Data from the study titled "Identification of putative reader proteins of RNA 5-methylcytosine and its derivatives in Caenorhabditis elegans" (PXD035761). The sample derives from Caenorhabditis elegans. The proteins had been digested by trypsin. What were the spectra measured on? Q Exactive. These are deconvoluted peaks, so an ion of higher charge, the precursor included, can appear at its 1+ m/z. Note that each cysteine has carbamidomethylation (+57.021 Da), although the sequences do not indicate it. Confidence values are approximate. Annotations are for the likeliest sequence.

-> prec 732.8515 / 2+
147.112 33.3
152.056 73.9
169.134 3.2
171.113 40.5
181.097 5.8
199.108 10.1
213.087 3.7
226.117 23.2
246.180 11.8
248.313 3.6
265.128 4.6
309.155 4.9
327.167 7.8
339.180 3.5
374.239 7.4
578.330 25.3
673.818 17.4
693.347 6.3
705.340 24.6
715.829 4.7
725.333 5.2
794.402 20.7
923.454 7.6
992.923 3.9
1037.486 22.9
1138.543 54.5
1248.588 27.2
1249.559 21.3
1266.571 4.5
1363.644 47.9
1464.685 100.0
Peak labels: y1 = 147.112, y2 = 246.180, y3 = 374.239, y5 = 578.330, y6 = 693.347, y7 = 794.402, y8 = 923.454, y9 = 1037.486, y10 = 1138.543, y11 = 1266.571, y12 = 1363.644, b2 = 199.108, b3 = 327.167, y11-H2O = 1248.588, y11-NH3 = 1249.559, y12-NH3 2+ = 673.818, b2-H2O = 181.097, b3-H2O = 309.155, a2 = 171.113, precursor = 1464.685, int. PQ = 226.117
Potential peptides:
1. TPQTNETDGFQVK: 99%
PTMs: none | Formula: C62H97N17O24 | Monoisotopic mass: 1463.6892 Da | Bonds covered: 11 of 12 | Neutral mass: 1463.688 Da | Residues the ladder does not order: G9-F10